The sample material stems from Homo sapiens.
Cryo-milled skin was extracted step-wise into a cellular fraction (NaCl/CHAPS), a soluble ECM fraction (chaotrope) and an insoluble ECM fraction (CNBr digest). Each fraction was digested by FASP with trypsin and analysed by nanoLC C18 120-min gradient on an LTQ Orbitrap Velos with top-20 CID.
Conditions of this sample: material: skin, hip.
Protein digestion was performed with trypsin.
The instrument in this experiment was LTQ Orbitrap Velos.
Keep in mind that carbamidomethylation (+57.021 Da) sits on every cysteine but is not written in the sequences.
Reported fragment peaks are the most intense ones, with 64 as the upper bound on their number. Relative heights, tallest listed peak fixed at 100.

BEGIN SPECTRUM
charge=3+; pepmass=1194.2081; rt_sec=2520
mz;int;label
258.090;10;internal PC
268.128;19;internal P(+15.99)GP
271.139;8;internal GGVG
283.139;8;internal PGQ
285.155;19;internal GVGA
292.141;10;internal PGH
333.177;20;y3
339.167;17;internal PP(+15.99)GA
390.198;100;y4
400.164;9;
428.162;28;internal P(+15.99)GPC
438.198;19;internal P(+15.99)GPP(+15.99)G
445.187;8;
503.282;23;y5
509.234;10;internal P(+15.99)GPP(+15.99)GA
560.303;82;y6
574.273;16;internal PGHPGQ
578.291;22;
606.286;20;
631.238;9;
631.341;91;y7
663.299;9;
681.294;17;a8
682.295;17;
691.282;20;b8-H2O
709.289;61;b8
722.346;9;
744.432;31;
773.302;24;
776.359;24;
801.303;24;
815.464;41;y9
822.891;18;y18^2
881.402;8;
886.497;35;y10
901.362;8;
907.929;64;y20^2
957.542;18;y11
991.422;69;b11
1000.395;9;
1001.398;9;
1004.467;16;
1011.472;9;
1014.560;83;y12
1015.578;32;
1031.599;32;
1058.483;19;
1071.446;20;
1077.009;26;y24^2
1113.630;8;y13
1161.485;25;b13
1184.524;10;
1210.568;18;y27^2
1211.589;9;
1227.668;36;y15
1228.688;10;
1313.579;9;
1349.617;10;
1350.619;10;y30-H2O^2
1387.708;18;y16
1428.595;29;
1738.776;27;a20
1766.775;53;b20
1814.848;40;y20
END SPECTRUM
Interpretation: GSEGSPGHPGQP(+15.99)GPP(+15.99)GPP(+15.99)GAP(+15.99)GPCCGGVGAAAIAGIGGEK (confidence 35%)